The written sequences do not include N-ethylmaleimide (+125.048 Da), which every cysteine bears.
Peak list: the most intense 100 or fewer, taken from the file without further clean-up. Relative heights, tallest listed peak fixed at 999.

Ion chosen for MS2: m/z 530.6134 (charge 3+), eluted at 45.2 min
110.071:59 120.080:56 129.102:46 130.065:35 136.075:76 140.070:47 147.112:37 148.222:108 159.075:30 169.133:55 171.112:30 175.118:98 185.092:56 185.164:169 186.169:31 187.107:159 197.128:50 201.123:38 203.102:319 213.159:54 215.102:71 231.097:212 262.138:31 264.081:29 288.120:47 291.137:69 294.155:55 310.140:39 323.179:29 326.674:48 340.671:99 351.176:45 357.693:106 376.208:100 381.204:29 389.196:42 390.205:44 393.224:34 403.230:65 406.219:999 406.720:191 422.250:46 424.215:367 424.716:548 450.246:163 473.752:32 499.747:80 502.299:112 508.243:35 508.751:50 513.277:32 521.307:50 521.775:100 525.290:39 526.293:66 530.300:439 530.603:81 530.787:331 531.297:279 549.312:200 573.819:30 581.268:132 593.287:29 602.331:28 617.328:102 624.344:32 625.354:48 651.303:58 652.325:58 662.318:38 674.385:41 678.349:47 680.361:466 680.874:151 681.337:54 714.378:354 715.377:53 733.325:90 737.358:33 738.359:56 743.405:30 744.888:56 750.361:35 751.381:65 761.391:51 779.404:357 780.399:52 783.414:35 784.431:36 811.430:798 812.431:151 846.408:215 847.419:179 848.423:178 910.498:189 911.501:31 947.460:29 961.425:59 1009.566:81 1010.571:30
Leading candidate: TEGVGHVVPPDVVER (very high)
Error: -1.6 ppm; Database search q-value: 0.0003; Precursor neutral mass: 1588.818 Da; Stretches of unproven order: V13-E14
Fragment assignments:
* 110.071 = Imm-H
* 169.133 = int(VP-CO)
* 175.118 = y1
* 187.107 = int(DV-CO)
* 197.128 = int(VP)
* 203.102 = a2
* 215.102 = int(DV)
* 231.097 = b2
* 288.120 = b3
* 291.137 = b6++
* 294.155 = int(VGH)
* 310.140 = int(PPD)
* 340.671 = b7++
* 351.176 = int(GVGH)
* 357.693 = y6++
* 381.204 = b8-H2O++
* 390.205 = b8++
* 393.224 = int(VGHV)
* 403.230 = y3
* 406.219 = y7++
* 406.720 = y7++ 13C
* 502.299 = y4
* 573.819 = y10++
* 581.268 = b6
* 602.331 = y11++
* 617.328 = y5
* 662.318 = b7-H2O
* 714.378 = y6
* 715.377 = y6 13C
* 744.888 = y14++
* 761.391 = b8-H2O
* 779.404 = b8
* 811.430 = y7
* 812.431 = y7 13C
* 910.498 = y8
* 911.501 = y8 13C
* 1009.566 = y9
* 1010.571 = y9 13C

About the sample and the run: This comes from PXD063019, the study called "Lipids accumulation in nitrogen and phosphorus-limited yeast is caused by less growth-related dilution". Species listed for the study: Yarrowia lipolytica and Rhodotorula toruloides. Recorded for this sample: strain: IFO0880; material: cells; method: label-free data-dependent acquisition, Orbitrap Fusion Lumos. enzyme=trypsin. Fragmentation by HCD.